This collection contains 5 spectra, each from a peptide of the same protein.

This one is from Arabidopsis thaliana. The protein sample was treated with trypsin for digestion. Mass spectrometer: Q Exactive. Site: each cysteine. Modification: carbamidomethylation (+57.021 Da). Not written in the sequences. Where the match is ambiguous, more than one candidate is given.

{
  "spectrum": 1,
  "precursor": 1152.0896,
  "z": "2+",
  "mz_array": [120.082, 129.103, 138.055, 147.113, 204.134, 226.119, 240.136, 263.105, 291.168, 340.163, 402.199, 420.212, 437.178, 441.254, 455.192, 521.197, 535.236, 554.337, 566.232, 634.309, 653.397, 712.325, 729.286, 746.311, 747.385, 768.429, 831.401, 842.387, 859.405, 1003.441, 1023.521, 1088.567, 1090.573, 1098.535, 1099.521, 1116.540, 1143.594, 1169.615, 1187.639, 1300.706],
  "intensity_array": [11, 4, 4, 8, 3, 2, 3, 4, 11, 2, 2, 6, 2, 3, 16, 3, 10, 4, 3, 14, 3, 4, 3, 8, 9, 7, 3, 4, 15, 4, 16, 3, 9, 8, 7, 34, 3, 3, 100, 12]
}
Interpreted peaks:
- 147.113: y1 +K
- 204.134: y2 +G
- 291.168: y3 +S
- 420.212: y4 +E
- 535.236: y5 +D
- 634.309: y6 +V
- 747.385: y7 +I
- 1090.573: y10 +PFV
- 1187.639: y11 +P
- 1300.706: y12 +L
- 1023.521: y19++
- 712.325: b7
- 1003.441: b9 +QY
- 1116.540: b10 +L
- 129.103: y1-H2O
- 402.199: y4-H2O
- 1169.615: y11-H2O
- 240.136: b2-H2O
- 1098.535: b10-H2O
- 1099.521: b10-NH3
- 226.119: int(PGA)
- 340.163: int(PGAN)
- 455.192: int(PGAND)
- 521.197: int(NDQY)
- 554.337: int(PPFVI)
- 120.082: Imm-F
Proposed sequence: KEPGANDQYLPPFVIVDESGK
ID confidence: 99%

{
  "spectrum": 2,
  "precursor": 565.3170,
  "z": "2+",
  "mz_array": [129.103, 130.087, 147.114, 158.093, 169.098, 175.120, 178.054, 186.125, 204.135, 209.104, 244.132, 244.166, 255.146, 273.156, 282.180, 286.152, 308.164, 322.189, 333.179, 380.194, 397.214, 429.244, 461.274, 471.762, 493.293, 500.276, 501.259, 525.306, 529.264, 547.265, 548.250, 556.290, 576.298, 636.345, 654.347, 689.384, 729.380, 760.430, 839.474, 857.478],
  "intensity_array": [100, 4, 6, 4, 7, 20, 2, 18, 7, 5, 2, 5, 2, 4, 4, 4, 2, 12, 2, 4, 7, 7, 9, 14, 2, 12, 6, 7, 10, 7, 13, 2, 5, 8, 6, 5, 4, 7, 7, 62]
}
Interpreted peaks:
- 147.114: y1 +K
- 204.135: y2 +G
- 333.179: y3 +E
- 461.274: y4 +K
- 576.298: y5 +D
- 689.384: y6 +L
- 760.430: y7 +A
- 857.478: y8 +P
- 429.244: y8++
- 493.293: y9++ +K
- 273.156: b3 +SGK
- 129.103: y1-H2O
- 130.087: y1-NH3
- 186.125: y2-H2O
- 839.474: y8-H2O
- 255.146: b3-H2O
- 397.214: int(PALD)
- 525.306: int(PALDK)
- 654.347: int(PALDKE)
Proposed sequence: SGKPALDKEGK
ID confidence: 99%

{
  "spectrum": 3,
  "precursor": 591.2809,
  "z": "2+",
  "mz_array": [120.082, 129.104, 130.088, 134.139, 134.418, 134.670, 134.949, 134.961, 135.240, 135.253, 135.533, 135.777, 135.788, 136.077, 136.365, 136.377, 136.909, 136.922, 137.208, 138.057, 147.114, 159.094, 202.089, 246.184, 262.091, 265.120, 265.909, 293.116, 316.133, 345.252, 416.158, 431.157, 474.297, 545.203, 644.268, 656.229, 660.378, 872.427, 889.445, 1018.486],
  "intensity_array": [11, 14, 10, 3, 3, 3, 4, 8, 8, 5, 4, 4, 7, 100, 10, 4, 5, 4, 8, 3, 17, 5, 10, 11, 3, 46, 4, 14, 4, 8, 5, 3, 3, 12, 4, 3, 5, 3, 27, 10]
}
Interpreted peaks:
- 147.114: y1 +K
- 246.184: y2 +V
- 345.252: y3 +V
- 474.297: y4 +E
- 660.378: y5 +W
- 889.445: y7 +ND
- 1018.486: y8 +E
- 293.116: b2 +YE
- 129.104: y1-H2O
- 130.088: y1-NH3
- 872.427: y7-NH3
- 265.120: a2
- 316.133: int(WE)
- 416.158: int(NDW)
- 431.157: int(DWE)
- 545.203: int(ENDW)
- 136.077: Imm-Y
- 159.094: Imm-W
Proposed sequence: YENDWEVVK
ID confidence: 99%

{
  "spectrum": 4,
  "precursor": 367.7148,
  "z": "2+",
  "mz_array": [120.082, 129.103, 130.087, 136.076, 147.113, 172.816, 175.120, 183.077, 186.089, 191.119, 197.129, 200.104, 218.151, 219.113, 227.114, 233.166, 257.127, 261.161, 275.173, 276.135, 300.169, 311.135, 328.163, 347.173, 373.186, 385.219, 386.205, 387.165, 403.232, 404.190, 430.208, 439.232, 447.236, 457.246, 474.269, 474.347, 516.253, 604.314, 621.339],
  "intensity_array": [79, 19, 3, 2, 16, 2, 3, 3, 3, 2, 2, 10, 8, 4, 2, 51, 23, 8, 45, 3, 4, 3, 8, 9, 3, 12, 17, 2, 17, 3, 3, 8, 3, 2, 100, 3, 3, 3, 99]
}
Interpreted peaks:
- 147.113: y1 +K
- 218.151: y2 +A
- 275.173: y3 +G
- 403.232: y4 +Q
- 474.269: y5 +A
- 621.339: y6 +F
- 261.161: b2 +IF
- 129.103: y1-H2O
- 130.087: y1-NH3
- 385.219: y4-H2O
- 386.205: y4-NH3
- 457.246: y5-NH3
- 604.314: y6-NH3
- 233.166: a2
- 186.089: int(QG)
- 191.119: int(FA-CO)
- 200.104: int(AQ)
- 219.113: int(FA)
- 257.127: int(AQG)
- 328.163: int(AQGA)
- 347.173: int(FAQ)
- 120.082: Imm-F
Proposed sequence: IFAQGAK
ID confidence: 99%

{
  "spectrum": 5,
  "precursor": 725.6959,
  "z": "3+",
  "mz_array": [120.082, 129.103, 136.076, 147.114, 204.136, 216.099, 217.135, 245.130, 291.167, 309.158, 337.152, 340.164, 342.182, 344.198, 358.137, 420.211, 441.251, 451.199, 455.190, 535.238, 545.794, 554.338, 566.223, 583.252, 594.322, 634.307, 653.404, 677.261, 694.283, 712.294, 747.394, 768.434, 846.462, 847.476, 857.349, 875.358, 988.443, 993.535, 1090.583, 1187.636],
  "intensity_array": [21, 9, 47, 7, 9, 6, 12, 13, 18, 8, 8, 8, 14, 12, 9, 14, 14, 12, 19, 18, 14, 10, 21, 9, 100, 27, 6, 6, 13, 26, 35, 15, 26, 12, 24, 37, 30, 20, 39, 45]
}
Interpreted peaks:
- 147.114: y1 +K
- 204.136: y2 +G
- 291.167: y3 +S
- 420.211: y4 +E
- 535.238: y5 +D
- 634.307: y6 +V
- 747.394: y7 +I
- 846.462: y8 +V
- 993.535: y9 +F
- 1090.583: y10 +P
- 545.794: y10++
- 1187.636: y11 +P
- 594.322: y11++
- 712.294: b7
- 875.358: b8 +Y
- 988.443: b9 +L
- 129.103: y1-H2O
- 337.152: b4-H2O
- 451.199: b5-H2O
- 566.223: b6-H2O
- 694.283: b7-H2O
- 857.349: b8-H2O
- 217.135: int(PF-CO)
- 245.130: int(PF)
- 340.164: int(PGAN)
- 342.182: int(PPF)
- 344.198: int(PFV)
- 358.137: int(NDQ)
- 441.251: int(PPFV)
- 455.190: int(PGAND)
- 554.338: int(PPFVI)
- 583.252: int(PGANDQ)
- 653.404: int(PPFVIV)
- 120.082: Imm-F
- 136.076: Imm-Y
Proposed sequence: EPGANDQYLPPFVIVDESGK
ID confidence: 99%

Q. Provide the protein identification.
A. 2,3-bisphosphoglycerate-independent phosphoglycerate mutase 1 (PGM1, O04499).

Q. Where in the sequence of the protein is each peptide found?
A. IFAQGAK (92-98), YENDWEVVK (213-221), KEPGANDQYLPPFVIVDESGK (248-268), EPGANDQYLPPFVIVDESGK (249-268), SGKPALDKEGK (483-493).

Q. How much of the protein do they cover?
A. That is 48 of 557 residues, so 9%.